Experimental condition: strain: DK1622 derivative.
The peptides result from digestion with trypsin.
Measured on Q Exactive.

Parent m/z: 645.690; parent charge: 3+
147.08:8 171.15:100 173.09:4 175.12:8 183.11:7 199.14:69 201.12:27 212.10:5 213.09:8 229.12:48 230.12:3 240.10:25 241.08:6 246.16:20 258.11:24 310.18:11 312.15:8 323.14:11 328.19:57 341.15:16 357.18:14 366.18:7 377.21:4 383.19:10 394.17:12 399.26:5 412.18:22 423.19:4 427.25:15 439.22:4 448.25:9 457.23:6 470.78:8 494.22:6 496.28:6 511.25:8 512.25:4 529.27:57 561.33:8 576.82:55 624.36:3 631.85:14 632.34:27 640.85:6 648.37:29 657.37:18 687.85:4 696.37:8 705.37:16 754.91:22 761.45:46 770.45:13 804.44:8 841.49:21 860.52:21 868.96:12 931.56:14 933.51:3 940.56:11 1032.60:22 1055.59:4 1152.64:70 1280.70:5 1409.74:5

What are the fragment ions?
175.12	y1 +R
246.16	y2 +A
529.27	y5 +PGE
657.37	y6 +K
770.45	y7 +L
841.49	y8 +A
940.56	y9 +V
470.78	y9(2+)
1055.59	y10 +D
1152.64	y11 +P
576.82	y11(2+)
1280.70	y12 +Q
640.85	y12(2+)
1409.74	y13 +E
705.37	y13(2+)
754.91	y14(2+) +V
804.44	y15(2+) +V
868.96	y16(2+) +E
199.14	b2 +VV
328.19	b3 +E
427.25	b4 +V
512.25	y5-NH3
377.21	y7-NH3(2+)
631.85	y12-H2O(2+)
632.34	y12-NH3(2+)
696.37	y13-H2O(2+)
310.18	b3-H2O
171.15	a2
399.26	a4
201.12	int. VE-CO
213.09	int. PD
229.12	int. VE
312.15	int. PDV
341.15	int. QPD
357.18	int. VEQ
383.19	int. PDVA
457.23	int. EVVE
496.28	int. PDVAL

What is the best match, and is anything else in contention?
VVEVVEQPDVALKPGEAR, probability 99%
Probably co-isolated: EQTAVLSIATTR (2+), giving b2 258.11, y4 448.25, y5 561.33, y6 648.37, y7 761.45, y8 860.52, y9 931.56, y10 1032.60